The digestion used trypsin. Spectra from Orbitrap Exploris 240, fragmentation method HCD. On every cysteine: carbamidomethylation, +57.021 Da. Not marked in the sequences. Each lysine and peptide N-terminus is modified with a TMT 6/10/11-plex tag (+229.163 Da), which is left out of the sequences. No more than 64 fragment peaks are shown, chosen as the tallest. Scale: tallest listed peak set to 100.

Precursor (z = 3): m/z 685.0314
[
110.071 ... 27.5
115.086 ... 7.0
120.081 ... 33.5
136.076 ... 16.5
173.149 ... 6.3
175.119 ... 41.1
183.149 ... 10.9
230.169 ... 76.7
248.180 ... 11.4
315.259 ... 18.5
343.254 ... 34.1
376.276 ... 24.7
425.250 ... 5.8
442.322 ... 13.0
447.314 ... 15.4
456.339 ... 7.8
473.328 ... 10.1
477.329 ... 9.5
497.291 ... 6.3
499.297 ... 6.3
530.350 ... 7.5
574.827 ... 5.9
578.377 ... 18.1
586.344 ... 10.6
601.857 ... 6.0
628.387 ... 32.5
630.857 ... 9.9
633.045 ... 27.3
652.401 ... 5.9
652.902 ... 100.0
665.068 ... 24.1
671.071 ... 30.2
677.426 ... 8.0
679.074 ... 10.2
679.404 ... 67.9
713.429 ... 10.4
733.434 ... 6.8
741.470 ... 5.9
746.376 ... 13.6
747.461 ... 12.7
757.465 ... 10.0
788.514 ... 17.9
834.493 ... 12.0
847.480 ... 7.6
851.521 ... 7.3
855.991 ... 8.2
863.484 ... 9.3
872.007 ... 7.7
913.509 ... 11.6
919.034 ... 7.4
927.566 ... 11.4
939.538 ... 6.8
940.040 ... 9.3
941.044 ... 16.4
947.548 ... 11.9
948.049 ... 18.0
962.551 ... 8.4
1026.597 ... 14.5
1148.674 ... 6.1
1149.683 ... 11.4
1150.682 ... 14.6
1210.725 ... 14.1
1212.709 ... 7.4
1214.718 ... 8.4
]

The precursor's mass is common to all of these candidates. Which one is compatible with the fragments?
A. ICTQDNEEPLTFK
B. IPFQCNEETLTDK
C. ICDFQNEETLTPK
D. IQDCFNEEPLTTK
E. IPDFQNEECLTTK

Candidate D: IQDCFNEEPLTTK. The b and y ion matches total 2 for A, 2 for B, 4 for C, 7 for D and 4 for E.

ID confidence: strong, 90%
Peak identities: Imm-F (120.081); a1 (315.259); b1 (343.254); y1 (376.276); y2 (477.329); y3 (578.377); b3 (586.344); b4 (746.376); y5 (788.514)